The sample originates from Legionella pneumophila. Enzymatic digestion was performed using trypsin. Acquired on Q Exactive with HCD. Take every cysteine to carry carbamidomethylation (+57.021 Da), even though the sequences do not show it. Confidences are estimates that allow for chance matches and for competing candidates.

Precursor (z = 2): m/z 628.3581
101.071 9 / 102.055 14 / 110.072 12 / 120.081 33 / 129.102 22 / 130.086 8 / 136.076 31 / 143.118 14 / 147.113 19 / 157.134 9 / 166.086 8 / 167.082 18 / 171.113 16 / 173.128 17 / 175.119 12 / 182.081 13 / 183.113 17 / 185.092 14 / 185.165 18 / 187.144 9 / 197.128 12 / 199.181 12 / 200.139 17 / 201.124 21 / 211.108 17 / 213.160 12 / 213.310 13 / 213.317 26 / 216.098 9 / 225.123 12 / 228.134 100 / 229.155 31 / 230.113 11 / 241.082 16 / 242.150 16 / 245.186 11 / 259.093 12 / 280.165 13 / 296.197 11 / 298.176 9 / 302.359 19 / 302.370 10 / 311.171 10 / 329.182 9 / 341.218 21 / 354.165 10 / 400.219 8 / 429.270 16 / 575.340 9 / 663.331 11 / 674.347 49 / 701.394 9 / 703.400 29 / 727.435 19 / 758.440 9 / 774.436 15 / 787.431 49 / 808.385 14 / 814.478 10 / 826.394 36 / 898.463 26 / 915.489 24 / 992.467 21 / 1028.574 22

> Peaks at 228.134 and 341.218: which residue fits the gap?
Peak-to-peak difference 113.084; matches leucine or isoleucine (L/I), residue mass 113.084.

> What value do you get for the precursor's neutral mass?
1254.702 Da, calculated as (m/z − 1.00728) × 2.

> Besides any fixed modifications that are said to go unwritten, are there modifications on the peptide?
No modification to report.

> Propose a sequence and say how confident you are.
LNIQLGNNLEK, confident, 99%

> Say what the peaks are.
147.113 y1 +K, 674.347 y6, 787.431 y7 +L, 915.489 y8 +Q, 1028.574 y9 +I, 228.134 b2 +LN, 341.218 b3 +I, 129.102 y1-H2O, 130.086 y1-NH3, 898.463 y8-NH3, 211.108 b2-NH3, 200.139 a2, 101.071 Imm-Q, 102.055 Imm-E

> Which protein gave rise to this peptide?
Aspartyl/glutamyl-tRNA(Asn/Gln) amidotransferase subunit B (gatB, Q5ZUQ6), residues 105 to 115.

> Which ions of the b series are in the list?
b2 and b3.